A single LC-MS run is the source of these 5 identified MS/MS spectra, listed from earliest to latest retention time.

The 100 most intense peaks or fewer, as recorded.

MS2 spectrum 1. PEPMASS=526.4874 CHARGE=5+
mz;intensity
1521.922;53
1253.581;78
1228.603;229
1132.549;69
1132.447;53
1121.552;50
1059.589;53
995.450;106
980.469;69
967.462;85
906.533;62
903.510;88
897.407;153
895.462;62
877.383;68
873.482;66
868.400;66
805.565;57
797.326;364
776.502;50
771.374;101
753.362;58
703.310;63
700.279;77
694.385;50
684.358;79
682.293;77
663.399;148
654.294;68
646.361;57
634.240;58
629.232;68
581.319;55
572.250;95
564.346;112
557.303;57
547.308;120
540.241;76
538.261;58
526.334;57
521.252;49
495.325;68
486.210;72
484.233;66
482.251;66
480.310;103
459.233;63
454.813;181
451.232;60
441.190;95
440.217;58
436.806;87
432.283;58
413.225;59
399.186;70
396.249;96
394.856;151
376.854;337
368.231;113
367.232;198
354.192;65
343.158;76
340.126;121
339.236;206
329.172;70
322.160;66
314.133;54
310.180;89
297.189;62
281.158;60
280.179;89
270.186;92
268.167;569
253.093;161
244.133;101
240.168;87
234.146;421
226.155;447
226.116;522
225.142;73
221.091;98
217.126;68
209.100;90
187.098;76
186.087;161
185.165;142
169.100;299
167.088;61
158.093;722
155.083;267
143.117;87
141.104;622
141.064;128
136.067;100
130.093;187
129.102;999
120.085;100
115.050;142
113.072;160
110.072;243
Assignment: NAPAPKPGLVIVDKPAGMTSHDVVSK [probable, 90%]
Mods: none
Bond coverage: 6 of 25
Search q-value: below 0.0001
Peak identities: {"110.072": "imm(H)", "129.102": "y1-H2O", "158.093": "a2", "186.087": "b2", "234.146": "y2", "281.158": "b6-H2O++", "432.283": "y4", "451.232": "b5", "547.308": "y5", "1228.603": "y12"}

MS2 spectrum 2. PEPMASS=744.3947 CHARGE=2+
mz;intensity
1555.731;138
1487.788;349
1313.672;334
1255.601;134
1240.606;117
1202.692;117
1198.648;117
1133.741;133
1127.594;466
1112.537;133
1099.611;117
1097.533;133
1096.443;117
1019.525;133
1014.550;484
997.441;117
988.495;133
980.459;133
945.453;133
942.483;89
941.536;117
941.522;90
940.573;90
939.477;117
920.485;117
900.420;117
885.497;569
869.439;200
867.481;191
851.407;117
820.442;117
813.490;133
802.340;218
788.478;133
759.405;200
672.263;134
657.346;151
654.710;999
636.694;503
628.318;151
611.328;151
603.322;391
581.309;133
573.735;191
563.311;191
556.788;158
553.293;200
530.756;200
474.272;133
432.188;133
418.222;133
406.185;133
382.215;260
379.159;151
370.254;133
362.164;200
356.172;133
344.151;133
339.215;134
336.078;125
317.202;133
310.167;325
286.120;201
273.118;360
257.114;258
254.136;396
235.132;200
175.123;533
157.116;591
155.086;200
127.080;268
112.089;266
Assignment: RQLASTLDELADR [probable, 90%]
Mods: none
Bond coverage: 6 of 12
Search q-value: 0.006
Peak identities: {"112.089": "imm(R-NH3)", "273.118": "y2-NH3", "344.151": "y3-NH3", "370.254": "a3", "474.272": "y4", "603.322": "y5", "657.346": "b12++", "867.481": "b8-H2O", "885.497": "b8", "1019.525": "y9", "1099.611": "a10", "1127.594": "b10", "1198.648": "b11", "1313.672": "b12", "1487.788": "p"}

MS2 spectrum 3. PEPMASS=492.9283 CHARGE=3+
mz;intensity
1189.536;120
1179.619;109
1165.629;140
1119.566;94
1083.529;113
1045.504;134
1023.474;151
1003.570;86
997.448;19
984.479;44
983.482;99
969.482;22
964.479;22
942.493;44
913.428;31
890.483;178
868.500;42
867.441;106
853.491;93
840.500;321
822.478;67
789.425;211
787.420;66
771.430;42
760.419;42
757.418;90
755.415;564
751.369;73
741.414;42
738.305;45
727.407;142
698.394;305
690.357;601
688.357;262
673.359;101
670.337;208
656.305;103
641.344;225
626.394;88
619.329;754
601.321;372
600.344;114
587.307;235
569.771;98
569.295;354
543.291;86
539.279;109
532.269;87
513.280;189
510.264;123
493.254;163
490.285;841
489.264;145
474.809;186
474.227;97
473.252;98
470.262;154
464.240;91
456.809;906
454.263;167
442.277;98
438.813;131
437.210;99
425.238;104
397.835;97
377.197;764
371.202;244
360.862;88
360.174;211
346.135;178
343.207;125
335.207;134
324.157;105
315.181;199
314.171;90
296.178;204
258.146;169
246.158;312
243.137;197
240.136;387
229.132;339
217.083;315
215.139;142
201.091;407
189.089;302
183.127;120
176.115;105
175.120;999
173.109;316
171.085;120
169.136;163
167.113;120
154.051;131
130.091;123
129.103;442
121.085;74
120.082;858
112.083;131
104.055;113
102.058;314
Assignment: SEEKLTVAELMAR [confident, 99%]
Mods: none
Bond coverage: 10 of 12
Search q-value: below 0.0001
Peak identities: {"104.055": "imm(M)", "175.120": "y1", "189.089": "a2", "217.083": "b2", "229.132": "y2-NH3", "246.158": "y2", "314.171": "int(AEL)", "360.174": "y3-NH3", "377.197": "y3", "473.252": "y4-NH3", "474.227": "b4", "490.285": "y4", "569.295": "b5-H2O", "587.307": "b5", "601.321": "y5-H2O", "619.329": "y5", "670.337": "b6-H2O", "688.357": "b6", "690.357": "y6", "771.430": "y7-H2O", "787.420": "b7", "789.425": "y7", "890.483": "y8", "969.482": "b9-H2O", "1003.570": "y9"}

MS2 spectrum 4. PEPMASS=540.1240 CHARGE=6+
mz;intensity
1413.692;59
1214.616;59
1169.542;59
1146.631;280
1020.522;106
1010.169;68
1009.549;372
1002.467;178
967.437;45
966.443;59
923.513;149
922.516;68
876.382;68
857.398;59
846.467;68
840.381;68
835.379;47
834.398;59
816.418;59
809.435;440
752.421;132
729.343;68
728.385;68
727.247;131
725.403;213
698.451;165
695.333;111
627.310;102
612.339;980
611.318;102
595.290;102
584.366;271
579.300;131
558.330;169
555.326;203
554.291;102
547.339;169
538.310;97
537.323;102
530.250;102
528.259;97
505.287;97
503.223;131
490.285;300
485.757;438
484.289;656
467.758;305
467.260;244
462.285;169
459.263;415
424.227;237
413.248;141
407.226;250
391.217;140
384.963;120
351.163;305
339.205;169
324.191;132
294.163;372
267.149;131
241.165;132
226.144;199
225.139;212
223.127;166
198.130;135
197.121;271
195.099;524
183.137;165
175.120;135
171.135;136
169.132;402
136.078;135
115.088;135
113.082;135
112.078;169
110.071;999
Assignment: RIVDAGIPVVGHIGYTPQSEHSLGGHVVQGR [probable, 90%]
Mods: none
Bond coverage: 11 of 30
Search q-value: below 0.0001
Peak identities: {"110.071": "imm(H)", "136.078": "imm(Y)", "175.120": "y1", "339.205": "int(AGIP)", "459.263": "y4", "467.260": "b4-NH3", "484.289": "b4", "505.287": "y10++", "537.323": "b5-H2O", "555.326": "b5", "558.330": "y5", "612.339": "b6", "752.421": "y7", "809.435": "y8", "922.516": "y9", "1009.549": "y10", "1146.631": "y11"}

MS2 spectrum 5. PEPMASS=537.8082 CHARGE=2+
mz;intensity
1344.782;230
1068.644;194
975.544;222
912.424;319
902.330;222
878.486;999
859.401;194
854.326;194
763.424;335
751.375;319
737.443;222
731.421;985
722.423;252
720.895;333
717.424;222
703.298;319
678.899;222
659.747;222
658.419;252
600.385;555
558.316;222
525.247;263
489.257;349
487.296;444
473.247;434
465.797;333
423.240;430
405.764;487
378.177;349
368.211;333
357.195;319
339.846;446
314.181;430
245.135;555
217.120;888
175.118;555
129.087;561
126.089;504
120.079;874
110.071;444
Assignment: VPFMLLAGAR [confident, 99%]
Mods: none
Bond coverage: 6 of 9
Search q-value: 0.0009
Peak identities: {"120.079": "imm(F)", "175.118": "y1", "487.296": "y5", "600.385": "y6", "731.421": "y7", "878.486": "y8", "975.544": "y9"}

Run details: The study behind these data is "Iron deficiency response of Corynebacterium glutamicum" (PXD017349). Biological source: Corynebacterium glutamicum ATCC 13032. Sample conditions: strain: ATCC 13032; genotype: wild type; material: cells; medium: glucose minimal medium; time: late exponential phase; treatment: regular iron; dose: 36 µM iron. Cleavage enzyme: trypsin. Mass spectrometer: TripleTOF 6600.